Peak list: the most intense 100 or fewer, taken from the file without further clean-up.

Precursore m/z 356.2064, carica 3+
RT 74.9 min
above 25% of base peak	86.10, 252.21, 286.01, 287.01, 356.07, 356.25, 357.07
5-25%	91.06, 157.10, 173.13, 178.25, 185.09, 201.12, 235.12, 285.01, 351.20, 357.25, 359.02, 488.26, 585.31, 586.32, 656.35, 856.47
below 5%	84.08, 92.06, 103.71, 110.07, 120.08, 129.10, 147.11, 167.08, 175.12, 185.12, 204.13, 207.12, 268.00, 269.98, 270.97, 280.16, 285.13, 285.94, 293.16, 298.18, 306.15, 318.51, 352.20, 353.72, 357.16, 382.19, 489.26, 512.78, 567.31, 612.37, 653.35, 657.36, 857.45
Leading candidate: IPSLAPHFGK
Estimated probability: 0.99
Runners-up: none found
Elemental formula: C51H79N13O12 | Monoisotopic mass: 1065.5971 Da | Intensity explained: 20% | Bond coverage: 8 of 9 | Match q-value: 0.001
Peaks accounted for: [(84.08, "imm. K-17"), (86.10, "imm. L/I"), (110.07, "imm. H"), (120.08, "imm. F"), (129.10, "y1-18"), (147.11, "y1"), (204.13, "y2"), (280.16, "b3-18"), (293.16, "y5^2"), (298.18, "b3"), (351.20, "y3"), (352.20, "y3 isotope"), (488.26, "y4"), (585.31, "y5"), (586.32, "y5 isotope"), (656.35, "y6"), (657.36, "y6 isotope"), (856.47, "y8")]

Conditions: Digested with trypsin. Which fragmentation method? HCD.